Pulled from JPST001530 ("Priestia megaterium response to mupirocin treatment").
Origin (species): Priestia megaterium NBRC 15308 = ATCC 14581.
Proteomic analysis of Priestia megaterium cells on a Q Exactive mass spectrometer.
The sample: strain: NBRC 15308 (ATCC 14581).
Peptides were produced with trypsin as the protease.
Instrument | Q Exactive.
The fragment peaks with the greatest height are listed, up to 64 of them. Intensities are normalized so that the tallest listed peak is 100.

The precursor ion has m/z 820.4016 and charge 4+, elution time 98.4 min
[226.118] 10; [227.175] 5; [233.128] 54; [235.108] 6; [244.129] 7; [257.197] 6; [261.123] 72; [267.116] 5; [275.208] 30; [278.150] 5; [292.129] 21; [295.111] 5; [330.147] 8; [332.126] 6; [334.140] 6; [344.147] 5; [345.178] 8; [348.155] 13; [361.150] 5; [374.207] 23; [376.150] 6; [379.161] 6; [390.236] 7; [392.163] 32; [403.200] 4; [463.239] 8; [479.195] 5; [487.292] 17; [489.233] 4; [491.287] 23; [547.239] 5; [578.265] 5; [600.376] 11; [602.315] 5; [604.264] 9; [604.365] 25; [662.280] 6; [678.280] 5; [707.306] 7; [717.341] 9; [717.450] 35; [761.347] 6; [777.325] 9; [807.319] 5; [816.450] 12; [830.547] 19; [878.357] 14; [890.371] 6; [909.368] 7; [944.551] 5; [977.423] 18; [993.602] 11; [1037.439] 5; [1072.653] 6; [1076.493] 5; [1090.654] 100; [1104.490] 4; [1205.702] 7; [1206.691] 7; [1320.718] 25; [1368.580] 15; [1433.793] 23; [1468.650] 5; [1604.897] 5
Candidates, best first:
  GYASPYMVTDSDKMEAVLDDPYILITDKK (prob. 90%)
PTMs: none; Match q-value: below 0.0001; From protein: Chaperonin GroEL (groL, A0A0B6APH8); Residues: 196-224; Species: Priestia megaterium; Precursor neutral mass: 3277.577 Da
Peak labels: 1090.654: y9, 717.450: y6, 392.163: int PYM, 275.208: y2, 1320.718: y11, 604.365: y5, 374.207: int PYI, 1433.793: y12, 491.287: y4, 292.129: b3, 830.547: y7, 487.292: int PYIL, 348.155: int SPY, 600.376: int PYILI, 993.602: y8, 345.178: int TDK, 330.147: int SPY-H2O, 390.236: y3, 707.306: int PYMVTD, 376.150: int DPY, 1072.653: y9-H2O, 257.197: y2-H2O, 332.126: int MEA, 379.161: b4, 479.195: int SPYM, 344.147: int LDD, 361.150: b4-H2O, 489.233: int DPYI